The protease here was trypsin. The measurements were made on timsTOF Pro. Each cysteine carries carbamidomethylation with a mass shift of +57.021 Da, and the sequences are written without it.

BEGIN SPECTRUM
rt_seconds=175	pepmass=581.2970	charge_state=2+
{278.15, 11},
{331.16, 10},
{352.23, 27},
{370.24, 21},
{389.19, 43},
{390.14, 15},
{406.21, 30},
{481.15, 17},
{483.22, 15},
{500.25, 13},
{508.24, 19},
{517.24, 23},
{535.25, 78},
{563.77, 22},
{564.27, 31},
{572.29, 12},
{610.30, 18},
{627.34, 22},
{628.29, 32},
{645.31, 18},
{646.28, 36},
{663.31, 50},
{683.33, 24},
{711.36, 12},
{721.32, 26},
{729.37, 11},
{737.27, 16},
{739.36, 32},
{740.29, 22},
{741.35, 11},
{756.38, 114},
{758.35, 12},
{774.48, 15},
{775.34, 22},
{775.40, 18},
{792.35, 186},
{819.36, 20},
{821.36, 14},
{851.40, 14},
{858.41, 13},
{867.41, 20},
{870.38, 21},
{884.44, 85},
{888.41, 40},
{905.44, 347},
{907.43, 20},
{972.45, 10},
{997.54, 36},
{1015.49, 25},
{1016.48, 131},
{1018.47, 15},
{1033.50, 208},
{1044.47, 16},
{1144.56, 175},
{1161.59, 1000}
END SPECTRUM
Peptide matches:
  KQLEQEQMK [confident]
Elemental formula: C48H84N14O17S | Intensity explained: 79% | Backbone bonds with an ion: 8 of 8 | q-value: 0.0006 | Measured neutral mass: 1160.579 Da | Termini: one end was not made by the enzyme | Order not shown by the fragments: none
Fragment ions:
278.15: y2
406.21: y3
535.25: y4
663.31: y5
792.35: y6
905.44: y7
1033.50: y8
370.24: b3
627.34: b5
756.38: b6
884.44: b7
1015.49: b8
508.24: b8^2
389.19: y3-NH3
517.24: y4-H2O
645.31: y5-H2O
646.28: y5-NH3
775.34: y6-NH3
888.41: y7-NH3
1016.48: y8-NH3
352.23: b3-H2O
739.36: b6-NH3
867.41: b7-NH3
572.29: precursor-H2O^2
1161.59: precursor